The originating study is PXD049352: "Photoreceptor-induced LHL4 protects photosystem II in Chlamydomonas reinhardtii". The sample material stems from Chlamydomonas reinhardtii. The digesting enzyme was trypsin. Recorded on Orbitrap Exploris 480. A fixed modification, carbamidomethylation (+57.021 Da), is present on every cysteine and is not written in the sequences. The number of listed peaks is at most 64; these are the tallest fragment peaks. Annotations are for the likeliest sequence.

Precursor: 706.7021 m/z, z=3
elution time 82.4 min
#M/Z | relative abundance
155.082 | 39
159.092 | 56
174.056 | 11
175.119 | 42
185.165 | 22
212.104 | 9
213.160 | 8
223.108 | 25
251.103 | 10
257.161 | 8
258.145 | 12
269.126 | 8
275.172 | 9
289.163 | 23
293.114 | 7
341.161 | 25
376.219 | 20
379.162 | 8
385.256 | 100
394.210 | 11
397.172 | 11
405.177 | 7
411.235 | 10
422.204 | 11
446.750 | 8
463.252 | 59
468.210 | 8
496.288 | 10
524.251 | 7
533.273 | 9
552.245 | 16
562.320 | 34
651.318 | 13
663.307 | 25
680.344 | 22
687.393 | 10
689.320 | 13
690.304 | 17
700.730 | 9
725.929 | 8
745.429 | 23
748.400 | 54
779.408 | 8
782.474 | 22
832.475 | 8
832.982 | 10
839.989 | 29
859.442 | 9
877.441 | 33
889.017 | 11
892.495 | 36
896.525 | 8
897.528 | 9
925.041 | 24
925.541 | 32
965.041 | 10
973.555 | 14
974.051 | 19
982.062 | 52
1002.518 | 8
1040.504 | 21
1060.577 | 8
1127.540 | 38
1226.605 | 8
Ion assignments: y2 +QK at 275.17, y3 +T at 376.22, y4 +S at 463.25, y5 +V at 562.32, y6 +W at 748.40, y7 +E at 877.44, y8 +Y at 1040.50, y9 +S at 1127.54, y10 +V at 1226.61, b2 +VL at 213.16, b7 at 745.43, b8 +F at 892.50, b8++ at 446.75, b9++ +V at 496.29, y2-H2O at 257.16, y2-NH3 at 258.15, b9-H2O at 973.56, b10-H2O at 1060.58, a2 at 185.17, PGSY internal at 405.18, PGSYF internal at 552.25, PGSYFV internal at 651.32, Imm-W at 159.09
Sequences that fit: {"VLKPGSYFVSYEWVSTQK": "99%"}
Precursor mass error: +0.5 ppm; Intensity explained: 41%; Backbone bonds with an ion: 11 of 17; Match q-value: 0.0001; Source protein: Methyltransferase (CHLRE_12g500500v5, A0A2K3D3B1); Observed mass: 2117.084 Da; Stretches of unproven order: V1-L2, K3-Y7, Q17-K18